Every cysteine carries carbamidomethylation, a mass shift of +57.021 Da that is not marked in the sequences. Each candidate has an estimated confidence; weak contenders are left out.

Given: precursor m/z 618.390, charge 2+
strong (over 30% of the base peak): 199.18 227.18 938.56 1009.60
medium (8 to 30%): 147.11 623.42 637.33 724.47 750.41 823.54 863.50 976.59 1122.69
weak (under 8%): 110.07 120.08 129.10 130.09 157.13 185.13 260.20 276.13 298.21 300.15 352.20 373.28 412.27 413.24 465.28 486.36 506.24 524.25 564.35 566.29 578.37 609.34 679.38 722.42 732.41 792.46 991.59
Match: LLADVTHLLLK
Match confidence: 0.99
Modified residues: none | Formula: C58H102N14O15 | Calculated monoisotopic mass: 1234.7649 Da | Stretches of unproven order: none
Interpreted peaks:
110.07	H immonium
129.10	y1-H2O
130.09	y1-NH3
147.11	y1
157.13	internal LA-CO
185.13	internal LA
199.18	a2
227.18	b2
260.20	y2
298.21	b3
300.15	internal LAD
352.20	internal THL
373.28	y3
412.27	y7²⁺
413.24	b4
465.28	internal THLL
486.36	y4
623.42	y5
722.42	a7
724.47	y6
732.41	b7-H2O
750.41	b7
823.54	y7
863.50	b8
938.56	y8
976.59	b9
991.59	y9-H2O
1009.60	y9
1122.69	y10

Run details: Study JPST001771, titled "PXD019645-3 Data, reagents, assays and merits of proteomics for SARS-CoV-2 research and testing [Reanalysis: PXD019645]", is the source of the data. The sample: material: cells. The digest was prepared with trypsin. Measurements were performed with Orbitrap Fusion Lumos as the instrument.